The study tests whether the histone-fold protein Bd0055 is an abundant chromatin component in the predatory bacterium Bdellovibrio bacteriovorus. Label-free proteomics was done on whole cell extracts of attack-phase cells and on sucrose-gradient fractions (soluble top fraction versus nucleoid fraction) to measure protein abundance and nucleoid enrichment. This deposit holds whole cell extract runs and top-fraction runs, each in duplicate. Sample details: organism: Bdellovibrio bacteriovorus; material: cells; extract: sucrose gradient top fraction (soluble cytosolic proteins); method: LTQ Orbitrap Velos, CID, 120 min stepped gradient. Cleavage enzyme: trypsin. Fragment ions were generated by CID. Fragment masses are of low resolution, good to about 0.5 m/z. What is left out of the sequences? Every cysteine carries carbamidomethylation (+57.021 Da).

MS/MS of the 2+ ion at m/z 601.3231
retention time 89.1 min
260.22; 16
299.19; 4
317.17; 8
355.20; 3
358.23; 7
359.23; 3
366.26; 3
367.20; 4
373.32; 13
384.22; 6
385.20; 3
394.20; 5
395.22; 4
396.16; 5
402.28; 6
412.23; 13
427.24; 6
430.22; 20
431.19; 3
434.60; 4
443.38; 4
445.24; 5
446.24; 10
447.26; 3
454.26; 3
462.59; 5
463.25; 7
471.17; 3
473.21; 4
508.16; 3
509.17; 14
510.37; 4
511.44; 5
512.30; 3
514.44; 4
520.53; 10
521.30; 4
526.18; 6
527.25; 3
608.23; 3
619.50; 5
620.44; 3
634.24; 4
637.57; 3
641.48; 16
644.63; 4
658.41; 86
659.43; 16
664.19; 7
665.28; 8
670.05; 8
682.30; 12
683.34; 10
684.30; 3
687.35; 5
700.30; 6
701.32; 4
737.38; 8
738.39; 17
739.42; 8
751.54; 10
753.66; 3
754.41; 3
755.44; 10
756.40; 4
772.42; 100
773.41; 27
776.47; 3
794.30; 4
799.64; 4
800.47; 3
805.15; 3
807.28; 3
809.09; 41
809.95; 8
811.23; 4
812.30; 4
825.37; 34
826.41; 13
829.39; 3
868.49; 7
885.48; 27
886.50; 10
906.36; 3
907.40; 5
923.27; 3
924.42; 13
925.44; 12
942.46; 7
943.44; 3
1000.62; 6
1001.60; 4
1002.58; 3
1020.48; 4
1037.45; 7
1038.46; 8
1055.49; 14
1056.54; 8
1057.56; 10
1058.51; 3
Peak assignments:
260.22 y2 +IK
373.32 y3 +I
658.41 y6 +GVE
772.42 y7 +N
885.48 y8 +L
1000.62 y9 +D
1057.56 y10 +G
317.17 b4
430.22 b5 +L
700.30 b8 +NGV
829.39 b9 +E
942.46 b10 +I
1055.49 b11 +I
755.44 y7-NH3
868.49 y8-NH3
412.23 b5-H2O
526.18 b6-H2O
682.30 b8-H2O
812.30 b9-NH3
924.42 b10-H2O
1037.45 b11-H2O
1038.46 b11-NH3
402.28 a5
431.19 b5 iso1
659.43 y6 iso1
756.40 y7-NH3 iso1
773.41 y7 iso1
886.50 y8 iso1
943.44 b10 iso1
1001.60 y9 iso1
1056.54 b11 iso1
1058.51 y10 iso1
Interpretation: GSGDLNGVEIIK - 0.99
Mods: none
Monoisotopic mass: 1200.6350 Da
Explained intensity: 53%
Cleavages seen: 9 of 11
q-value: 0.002
Protein match: Flagellar motor protein MotB (motB, Q6MIX5)
Position in protein: 89-100
Taxon: Bdellovibrio bacteriovorus
Order not shown by the fragments: G1-S2, G7-V8